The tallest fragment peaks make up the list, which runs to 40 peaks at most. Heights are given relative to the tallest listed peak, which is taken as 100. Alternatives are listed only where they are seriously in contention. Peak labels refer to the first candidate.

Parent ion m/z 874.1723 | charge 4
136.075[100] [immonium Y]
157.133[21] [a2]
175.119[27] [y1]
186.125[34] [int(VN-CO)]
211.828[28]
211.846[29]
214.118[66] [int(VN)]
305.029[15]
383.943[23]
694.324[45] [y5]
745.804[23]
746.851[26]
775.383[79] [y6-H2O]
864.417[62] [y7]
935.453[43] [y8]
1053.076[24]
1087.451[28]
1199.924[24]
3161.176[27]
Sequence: LAYEINDFRDGFYQIVNVQSDAAAVQEFDR [0.60]

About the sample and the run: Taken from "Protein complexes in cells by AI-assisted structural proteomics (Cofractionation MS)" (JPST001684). Sample organism: Bacillus subtilis subsp. subtilis str. 168. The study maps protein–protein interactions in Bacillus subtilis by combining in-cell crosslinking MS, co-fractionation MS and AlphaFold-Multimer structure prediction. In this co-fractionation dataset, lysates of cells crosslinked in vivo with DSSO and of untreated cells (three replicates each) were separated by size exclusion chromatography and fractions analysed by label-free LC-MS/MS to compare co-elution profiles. Conditions of this sample: strain: 168. Enzyme: trypsin. Note that the instrument was Q Exactive.